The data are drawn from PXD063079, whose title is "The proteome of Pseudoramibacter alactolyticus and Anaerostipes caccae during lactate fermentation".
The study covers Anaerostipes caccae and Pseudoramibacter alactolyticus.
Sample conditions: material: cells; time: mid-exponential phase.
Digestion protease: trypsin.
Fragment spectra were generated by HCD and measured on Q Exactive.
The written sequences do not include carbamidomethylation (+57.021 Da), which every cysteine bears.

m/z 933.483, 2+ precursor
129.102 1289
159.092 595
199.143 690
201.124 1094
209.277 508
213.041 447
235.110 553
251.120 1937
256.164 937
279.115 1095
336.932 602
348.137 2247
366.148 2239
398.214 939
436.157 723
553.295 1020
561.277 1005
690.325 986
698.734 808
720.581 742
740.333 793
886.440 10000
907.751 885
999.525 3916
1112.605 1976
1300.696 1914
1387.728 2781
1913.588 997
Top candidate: MFSISSTIIPVEYGGHK
Posterior probability: 0.90
Lower-ranked matches: nothing close
PTMs: none
Calculated mass: 1864.9393 Da
Share of listed intensity explained: 76%
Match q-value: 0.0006
Source protein: Elongation factor G (fusA, E6MJ20)
Organism: Pseudoramibacter alactolyticus
Neutral mass: 1864.951 Da
Residues whose order the peaks leave open: M1-F2, S6-T7, P10-V11, G14-K17
Ions assigned:
398.214	y4
561.277	y5
690.325	y6
886.440	y8
999.525	y9
1112.605	y10
1300.696	y12
1387.728	y13
279.115	b2
366.148	b3
129.102	y1-H2O
348.137	b3-H2O
251.120	a2
201.124	internal SI